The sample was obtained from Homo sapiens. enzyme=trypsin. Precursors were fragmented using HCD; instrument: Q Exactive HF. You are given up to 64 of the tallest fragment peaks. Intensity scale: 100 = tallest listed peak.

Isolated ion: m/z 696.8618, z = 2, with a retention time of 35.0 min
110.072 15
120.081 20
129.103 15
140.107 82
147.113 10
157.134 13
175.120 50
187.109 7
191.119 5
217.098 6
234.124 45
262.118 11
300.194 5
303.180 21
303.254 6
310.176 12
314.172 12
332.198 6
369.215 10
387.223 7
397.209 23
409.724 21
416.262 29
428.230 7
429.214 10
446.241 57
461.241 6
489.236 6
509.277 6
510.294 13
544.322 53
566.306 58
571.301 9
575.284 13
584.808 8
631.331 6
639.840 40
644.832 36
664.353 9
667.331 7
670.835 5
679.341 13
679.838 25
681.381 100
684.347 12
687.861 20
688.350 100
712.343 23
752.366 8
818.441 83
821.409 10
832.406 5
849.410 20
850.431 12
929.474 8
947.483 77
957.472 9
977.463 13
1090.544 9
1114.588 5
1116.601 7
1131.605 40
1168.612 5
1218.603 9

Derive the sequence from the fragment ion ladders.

A neutral mass of 1391.709 Da follows from the precursor at m/z 696.8618 with charge 2+.

y ladder from the C-terminus, baseline water + proton = 19.018:
y1 175.120: +156.102 = R
y2 303.180: +128.060 = Q
y3 416.262: +113.082 = L/I
y4 544.322: +128.060 = Q
y5 681.381: +137.059 = H
y6 818.441: +137.060 = H
y7 947.483: +129.042 = E
y(n) 1131.605: +184.122 = a gap that may be A + L/I (this step gives no order)
From the final y ion to the full peptide (MH+): 261.11 = a gap that may be F + N (this step gives no order)

b series from the N-terminal end, starting value H+ (1.007):
b2 262.118: +261.111 = a gap that may be F + N (this step gives no order)
b(n) 446.241: +184.123 = a gap that may be A + L/I (this step gives no order)
b(n) 575.284: +129.043 = E
b(n) 712.343: +137.059 = H
b(n) 849.410: +137.067 = H
b(n) 977.463: +128.053 = Q
b(n) 1090.544: +113.081 = L/I
b(n) 1218.603: +128.059 = Q
MH+ - H2O - last b ion: 156.10 = R

The steps fix {261.111}{184.123}EHHQLQR, where a mass stands for residues that they leave open. Read L as L or I.

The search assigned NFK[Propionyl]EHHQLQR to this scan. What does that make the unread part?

- NF: calculated 261.111, observed 261.111
- K[Propionyl]: calculated 184.121, observed 184.123
Calculated mass 1391.706 Da; observed 1391.709 Da.

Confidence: fairly high
Assigned peaks: 688.350 prec-NH3^2+; 681.381 y5; 818.441 y6; 947.483 y7; 566.306 y8^2+; 446.241 b3; 544.322 y4; 175.120 y1; 234.124 a2; 639.840 y9^2+; 1131.605 y8; 416.262 y3; 712.343 b5; 409.724 y6^2+; 303.180 y2; 687.861 prec-H2O^2+; 849.410 b6; 120.081 imm(F); 110.072 imm(H); 575.284 b4; 977.463 b7; 314.172 int. K[Propionyl]E; 684.347 a5; 262.118 b2; 821.409 a6; 429.214 b3-NH3; 1090.544 b8; 664.353 y5-NH3; 1218.603 b9; 929.474 y7-H2O; 428.230 b3-H2O; 631.331 y9-NH3^2+; 489.236 b7^2+; 461.241 int. FK[Propionyl]E; 332.198 int. FK[Propionyl]; 1114.588 y8-NH3